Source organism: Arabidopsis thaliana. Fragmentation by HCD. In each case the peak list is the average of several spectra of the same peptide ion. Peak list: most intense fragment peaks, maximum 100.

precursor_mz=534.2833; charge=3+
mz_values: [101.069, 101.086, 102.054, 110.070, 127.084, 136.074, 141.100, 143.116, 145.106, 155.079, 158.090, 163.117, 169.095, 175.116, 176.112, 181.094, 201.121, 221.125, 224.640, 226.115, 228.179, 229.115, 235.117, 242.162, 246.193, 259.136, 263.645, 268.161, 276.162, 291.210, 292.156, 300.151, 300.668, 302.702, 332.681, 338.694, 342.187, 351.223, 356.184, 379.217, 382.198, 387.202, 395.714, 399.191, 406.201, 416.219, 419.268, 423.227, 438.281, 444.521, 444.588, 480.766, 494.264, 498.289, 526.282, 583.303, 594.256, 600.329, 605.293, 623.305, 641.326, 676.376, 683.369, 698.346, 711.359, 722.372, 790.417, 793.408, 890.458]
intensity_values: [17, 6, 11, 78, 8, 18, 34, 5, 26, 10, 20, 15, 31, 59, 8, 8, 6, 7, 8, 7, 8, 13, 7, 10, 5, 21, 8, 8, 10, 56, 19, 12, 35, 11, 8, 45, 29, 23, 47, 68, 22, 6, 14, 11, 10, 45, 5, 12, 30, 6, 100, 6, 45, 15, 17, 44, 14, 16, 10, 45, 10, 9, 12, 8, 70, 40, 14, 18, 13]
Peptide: (+144.10)-PHFGQPAVEAFTR
Est. probability: 99%
Alternative assignments: n/a
Matched intensity: 59% | Residues the ladder does not order: none
Assignments: 175.116 [y1+] | 276.162 [y2+] | 423.227 [y3+] | 494.264 [y4+] | 623.305 [y5+] | 722.372 [y6+] | 793.408 [y7+] | 890.458 [y8+] | 242.162 [b1+] | 379.217 [b2+] | 526.282 [b3+] | 263.645 [b3++] | 583.303 [b4+] | 292.156 [b4++] | 711.359 [b5+] | 356.184 [b5++] | 158.090 [y1-NH3+] | 259.136 [y2-NH3+] | 406.201 [y3-NH3+] | 605.293 [y5-H2O+] | 351.223 [a2+] | 498.289 [a3+] | 683.369 [a5+] | 141.100 [int PA-CO] | 169.095 [int PA] | 201.121 [int VE-CO] | 226.115 [int QP] | 229.115 [int VE] | 268.161 [int PAV] | 300.151 [int AVE] | 101.069 [immonium Q] | 102.054 [immonium E] | 110.070 [immonium H] | 145.106 [tag ion]